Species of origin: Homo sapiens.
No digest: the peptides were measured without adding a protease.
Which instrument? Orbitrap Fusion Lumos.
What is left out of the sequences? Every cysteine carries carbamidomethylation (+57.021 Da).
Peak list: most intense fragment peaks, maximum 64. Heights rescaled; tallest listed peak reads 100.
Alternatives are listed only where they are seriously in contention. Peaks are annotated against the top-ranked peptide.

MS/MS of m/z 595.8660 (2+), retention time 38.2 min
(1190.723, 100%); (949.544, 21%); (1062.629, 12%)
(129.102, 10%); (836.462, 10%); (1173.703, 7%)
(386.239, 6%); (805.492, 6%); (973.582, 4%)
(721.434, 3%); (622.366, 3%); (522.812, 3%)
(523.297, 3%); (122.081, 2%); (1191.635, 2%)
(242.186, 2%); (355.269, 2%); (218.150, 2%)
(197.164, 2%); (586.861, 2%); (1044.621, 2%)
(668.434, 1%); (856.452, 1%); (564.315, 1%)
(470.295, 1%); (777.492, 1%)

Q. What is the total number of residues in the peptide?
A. Length: 11 residues.

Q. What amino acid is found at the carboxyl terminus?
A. K (lysine).

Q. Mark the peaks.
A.
1190.723  p
949.544  y_9
1062.629  y_10
129.102  y_1-H2O
836.462  y_8
386.239  y_4
805.492  b_7
973.582  b_9
721.434  y_7
622.366  y_6
522.812  b_10++
523.297  y_5
242.186  b_2
355.269  b_3
218.150  y_2
586.861  p-H2O++
1044.621  b_10
668.434  b_6
470.295  b_4
777.492  a_7

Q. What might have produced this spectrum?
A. KLLDVVHPAAK [99%]

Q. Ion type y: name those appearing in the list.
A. y2, y4, y5, y6, y7, y8, y9 and y10.

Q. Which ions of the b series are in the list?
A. b2, b3, b4, b6, b7, b9 and b10.

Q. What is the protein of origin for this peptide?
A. T-complex protein 1 subunit eta (CCT7, Q99832), residues 67 to 77.

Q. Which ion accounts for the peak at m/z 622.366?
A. Ion y_6 is the peak at m/z 622.366: the last 6 residues (VHPAAK), charge 1+.